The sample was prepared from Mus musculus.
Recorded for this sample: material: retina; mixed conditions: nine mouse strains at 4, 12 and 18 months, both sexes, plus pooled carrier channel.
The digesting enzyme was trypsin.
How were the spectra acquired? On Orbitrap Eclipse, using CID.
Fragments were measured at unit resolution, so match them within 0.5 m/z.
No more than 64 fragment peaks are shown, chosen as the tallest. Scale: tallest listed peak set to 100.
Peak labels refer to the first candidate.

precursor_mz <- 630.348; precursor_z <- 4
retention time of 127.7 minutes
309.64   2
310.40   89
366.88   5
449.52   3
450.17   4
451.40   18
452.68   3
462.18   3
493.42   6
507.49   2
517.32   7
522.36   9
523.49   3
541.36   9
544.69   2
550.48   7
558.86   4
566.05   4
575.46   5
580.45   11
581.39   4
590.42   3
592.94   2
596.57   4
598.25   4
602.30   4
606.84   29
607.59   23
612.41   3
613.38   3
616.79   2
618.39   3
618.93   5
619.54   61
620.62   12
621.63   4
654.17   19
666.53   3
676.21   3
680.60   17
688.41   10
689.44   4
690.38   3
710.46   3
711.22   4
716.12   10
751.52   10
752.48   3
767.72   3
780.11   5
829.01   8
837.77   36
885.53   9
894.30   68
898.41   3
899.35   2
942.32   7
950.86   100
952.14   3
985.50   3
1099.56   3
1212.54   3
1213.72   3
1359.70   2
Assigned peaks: 451.40 is y1 +K(+304.21), 522.36 is y2 +A, 619.54 is y3 +P, 310.40 is y3(2+), 366.88 is y4(2+) +L, 580.45 is y8(2+), 654.17 is y9(2+) +F, 710.46 is y10(2+) +L, 767.72 is y11(2+) +N, 751.52 is b4, 898.41 is b5 +F, 985.50 is b6 +S, 1099.56 is b7 +N, 606.84 is b8(2+) +L, 1359.70 is b9 +F, 680.60 is b9(2+), 716.12 is b10(2+) +A, 780.11 is b11(2+) +Q, 837.77 is b12(2+) +D, 894.30 is b13(2+) +L, 950.86 is b14(2+) +L, 517.32 is b2-H2O, 618.39 is b3-H2O, 507.49 is a2, 523.49 is y2 iso1, 620.62 is y3 iso1, 752.48 is b4 iso1, 899.35 is b5 iso1
Suggested sequence: (+304.21)-TETDFSNLFAQDLLPAK(+304.21)
Certainty: 0.99
Modified residues: a TMTpro tag on the N-terminus and a TMTpro tag on K17; Monoisotopic mass: 2517.3612 Da; Matched intensity: 75%; Backbone bonds with an ion: 13 of 16; From protein: Glutamate decarboxylase 1 (Gad1, P48318); Location: 90-106; Species: Mus musculus; Neutral mass: 2517.363 Da; Order taken from the database: T1-D4